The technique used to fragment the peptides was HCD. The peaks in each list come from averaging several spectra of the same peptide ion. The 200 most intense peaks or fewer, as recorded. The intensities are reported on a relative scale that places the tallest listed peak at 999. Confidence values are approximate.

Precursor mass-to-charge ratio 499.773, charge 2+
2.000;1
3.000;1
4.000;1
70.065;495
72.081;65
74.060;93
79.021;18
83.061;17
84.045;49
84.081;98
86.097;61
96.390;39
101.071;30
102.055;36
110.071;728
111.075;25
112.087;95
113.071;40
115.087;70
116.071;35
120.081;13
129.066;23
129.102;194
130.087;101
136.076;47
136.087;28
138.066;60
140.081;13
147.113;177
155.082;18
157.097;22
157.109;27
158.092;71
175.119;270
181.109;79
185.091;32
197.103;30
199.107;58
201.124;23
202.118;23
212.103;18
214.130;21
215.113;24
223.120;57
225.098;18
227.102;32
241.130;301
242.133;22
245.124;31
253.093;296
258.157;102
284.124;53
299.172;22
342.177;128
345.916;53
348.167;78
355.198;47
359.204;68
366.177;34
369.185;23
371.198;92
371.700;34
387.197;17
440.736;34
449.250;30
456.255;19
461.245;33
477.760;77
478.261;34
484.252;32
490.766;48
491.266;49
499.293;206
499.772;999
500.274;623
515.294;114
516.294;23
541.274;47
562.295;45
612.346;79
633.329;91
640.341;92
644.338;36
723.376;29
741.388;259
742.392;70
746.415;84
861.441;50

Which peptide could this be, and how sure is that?
TRPEGVPSR (99%)

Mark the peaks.
Imm-P = 70.065, Imm-V = 72.081, a(1) = 74.060, Imm-E-H2O = 84.045, Imm-E = 102.055, Imm-R-NH3 = 112.087, int. GV-CO = 129.102, int. GV = 157.097, y(1)-H2O = 157.109, y(1)-NH3 = 158.092, y(1) = 175.119, int. PS = 185.091, int. PE-CO = 199.107, int. PE = 227.102, b(2)-NH3 = 241.130, b(2)-NH3 M+1 = 242.133, y(2)-NH3 = 245.124, b(2) = 258.157, int. PEG = 284.124, y(3)-NH3 = 342.177, y(3) = 359.204, y(7)²⁺ = 371.198, y(7)²⁺ M+1 = 371.700, y(8)-NH3²⁺ = 440.736, y(8)²⁺ = 449.250, a(4) = 456.255, b(4) = 484.252, prec-H2O²⁺ = 490.766, prec-H2O²⁺ M+1 = 491.266, prec²⁺ = 499.772, prec²⁺ M+1 = 500.274, y(5) = 515.294, y(5) M+1 = 516.294, b(5) = 541.274, a(6) = 612.346, b(6) = 640.341, y(6) = 644.338, y(7)-H2O = 723.376, y(7) = 741.388, y(7) M+1 = 742.392

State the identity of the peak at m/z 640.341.
m/z 640.341 is due to b(6), that is, the first 6 residues (TRPEGV), charge 1+.

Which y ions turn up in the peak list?
y1, y3, y5, y6, y7 and y8.